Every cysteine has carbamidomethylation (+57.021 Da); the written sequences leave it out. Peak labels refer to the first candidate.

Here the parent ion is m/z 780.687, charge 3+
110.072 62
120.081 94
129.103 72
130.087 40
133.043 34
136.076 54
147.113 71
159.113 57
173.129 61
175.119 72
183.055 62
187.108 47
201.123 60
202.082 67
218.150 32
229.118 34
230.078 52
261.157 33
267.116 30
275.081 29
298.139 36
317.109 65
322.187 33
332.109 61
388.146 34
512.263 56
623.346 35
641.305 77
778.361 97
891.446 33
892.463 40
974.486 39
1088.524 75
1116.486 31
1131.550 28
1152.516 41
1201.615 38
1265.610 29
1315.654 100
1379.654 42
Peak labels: 175.12: y1 | 322.19: y2 | 512.26: y3 | 641.31: y4 | 778.36: y5 | 891.45: y6 | 1152.52: y8 | 1265.61: y9 | 1379.65: y10 | 187.11: b2 | 974.49: y7-CH4SO | 1088.52: y8-CH4SO | 1201.62: y9-CH4SO | 1315.65: y10-CH4SO | 159.11: a2 | 317.11: int(SND) | 388.15: int(SNDA) | 110.07: imm(H) | 120.08: imm(F) | 133.04: imm(C(cam))
ID: VSNDACNSINLNM(ox)LHEW(kyn)FR
Probability: 90%
Runners-up: none found
Chemical formula: C98H150N30O33S2
Calculated monoisotopic mass: 2339.0423 Da
Intensity explained: 55%
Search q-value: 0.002

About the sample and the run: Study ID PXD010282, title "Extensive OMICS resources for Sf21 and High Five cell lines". The study covers Spodoptera frugiperda and Trichoplusia ni. The sample: strain: Sf21; material: cells; extract: tryptic peptides, high pH reversed-phase prefractionated; method: MaxQuant Andromeda peak list, HCD FTMS. The peptides result from digestion with trypsin. The peak lists were processed by MaxQuant, which moves fragments of known charge to their 1+ m/z.